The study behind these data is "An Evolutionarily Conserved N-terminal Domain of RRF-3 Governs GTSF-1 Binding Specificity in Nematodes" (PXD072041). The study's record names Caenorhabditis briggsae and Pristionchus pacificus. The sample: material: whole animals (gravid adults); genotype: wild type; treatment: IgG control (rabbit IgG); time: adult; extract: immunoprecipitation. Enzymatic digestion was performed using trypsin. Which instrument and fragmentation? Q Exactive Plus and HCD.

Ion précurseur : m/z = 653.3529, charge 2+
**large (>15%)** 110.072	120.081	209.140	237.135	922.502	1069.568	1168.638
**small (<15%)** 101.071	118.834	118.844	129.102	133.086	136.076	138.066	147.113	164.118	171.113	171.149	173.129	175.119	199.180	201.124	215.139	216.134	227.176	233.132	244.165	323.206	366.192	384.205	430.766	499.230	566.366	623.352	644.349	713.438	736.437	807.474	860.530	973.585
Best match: HVFDALSLTFR
Certainty: very high, 99%
PTMs: none
Elemental formula: C61H92N16O16
Intensity explained: 81%
Bonds covered: 7 of 10
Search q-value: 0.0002
Stretches of unproven order: S7-F10
Peak assignments: imm H 110.07 | imm F 120.08 | LS-CO internal 173.13 | y1 175.12 | LS internal 201.12 | a2 209.14 | LT internal 215.14 | b2 237.14 | b3-H2O 366.19 | b3 384.21 | b4 499.23 | y5 623.35 | prec-H2O(2+) 644.35 | y6 736.44 | y7 807.47 | y8 922.50 | y9 1069.57 | y10 1168.64